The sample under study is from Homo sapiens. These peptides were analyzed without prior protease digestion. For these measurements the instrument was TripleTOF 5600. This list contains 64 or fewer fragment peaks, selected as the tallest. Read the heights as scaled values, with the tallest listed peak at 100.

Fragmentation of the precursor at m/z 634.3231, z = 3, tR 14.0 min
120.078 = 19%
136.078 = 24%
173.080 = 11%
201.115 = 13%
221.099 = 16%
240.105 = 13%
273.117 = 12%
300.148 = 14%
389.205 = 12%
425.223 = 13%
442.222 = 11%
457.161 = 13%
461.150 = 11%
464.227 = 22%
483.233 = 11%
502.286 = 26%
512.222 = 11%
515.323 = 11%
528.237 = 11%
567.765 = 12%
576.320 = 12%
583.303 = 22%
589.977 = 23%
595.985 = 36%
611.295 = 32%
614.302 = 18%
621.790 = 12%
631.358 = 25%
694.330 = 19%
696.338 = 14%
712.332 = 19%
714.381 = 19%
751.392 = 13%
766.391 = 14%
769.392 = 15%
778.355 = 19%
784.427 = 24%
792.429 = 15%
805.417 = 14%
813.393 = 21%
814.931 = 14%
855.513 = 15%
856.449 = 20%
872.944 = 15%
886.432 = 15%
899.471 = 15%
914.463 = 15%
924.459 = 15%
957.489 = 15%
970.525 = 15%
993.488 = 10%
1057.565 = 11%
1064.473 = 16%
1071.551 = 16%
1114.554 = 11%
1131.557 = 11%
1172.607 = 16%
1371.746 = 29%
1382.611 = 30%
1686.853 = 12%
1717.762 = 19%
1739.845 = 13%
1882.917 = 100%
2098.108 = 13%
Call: RGYSFTTTAEREIVRD - almost certain, 99%
Elemental formula: C81H129N25O28
Explained intensity: 36%
Marked peaks:
611.295 b5
1382.611 b12-NH3
502.286 y4
631.358 y5
136.078 immonium Y
583.303 a5
464.227 b4
813.393 b7
712.332 b6
694.330 b6-H2O
120.078 immonium F
614.302 y5-NH3
1172.607 y10-NH3
1071.551 y9-NH3
970.525 y8-NH3
914.463 b8
899.471 y7-NH3
872.944 y15^2
389.205 y3
273.117 y2-NH3
1114.554 b10